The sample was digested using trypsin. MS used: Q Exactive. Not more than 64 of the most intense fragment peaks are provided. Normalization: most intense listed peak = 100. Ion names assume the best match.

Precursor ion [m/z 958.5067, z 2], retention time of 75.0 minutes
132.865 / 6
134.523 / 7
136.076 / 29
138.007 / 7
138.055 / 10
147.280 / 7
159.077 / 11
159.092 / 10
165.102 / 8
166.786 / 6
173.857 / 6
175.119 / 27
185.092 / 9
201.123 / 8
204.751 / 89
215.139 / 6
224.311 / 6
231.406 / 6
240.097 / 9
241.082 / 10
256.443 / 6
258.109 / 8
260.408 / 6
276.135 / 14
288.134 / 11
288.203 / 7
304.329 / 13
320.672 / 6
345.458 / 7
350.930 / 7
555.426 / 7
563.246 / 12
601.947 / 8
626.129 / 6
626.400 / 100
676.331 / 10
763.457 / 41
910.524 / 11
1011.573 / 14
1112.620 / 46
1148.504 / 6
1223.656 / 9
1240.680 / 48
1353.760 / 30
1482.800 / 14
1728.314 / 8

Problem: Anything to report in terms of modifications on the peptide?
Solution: No, none to report.

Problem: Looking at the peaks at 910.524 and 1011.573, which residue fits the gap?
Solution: Observed difference: 101.049. Matching residue: threonine (T). Residue mass: 101.048.

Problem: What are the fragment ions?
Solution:
| m/z | ion |
|---|---|
| 175.119 | y1+ |
| 288.203 | y2+ |
| 626.400 | y5+ |
| 763.457 | y6+ |
| 910.524 | y7+ |
| 1011.573 | y8+ |
| 1112.620 | y9+ |
| 1240.680 | y10+ |
| 1353.760 | y11+ |
| 1482.800 | y12+ |
| 159.077 | b2+ |
| 563.246 | b5+ |
| 676.331 | b6+ |
| 1223.656 | y10-NH3+ |
| 288.134 | b3-H2O+ |
| 240.097 | int QE-H2O |
| 258.109 | int QE |
| 276.135 | int FQ |

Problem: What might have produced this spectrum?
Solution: ASFQEIQTTFHPQILR
ID confidence: firm, 99%

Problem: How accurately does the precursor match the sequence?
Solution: The expected m/z is 958.5049, making the error +1.9 ppm.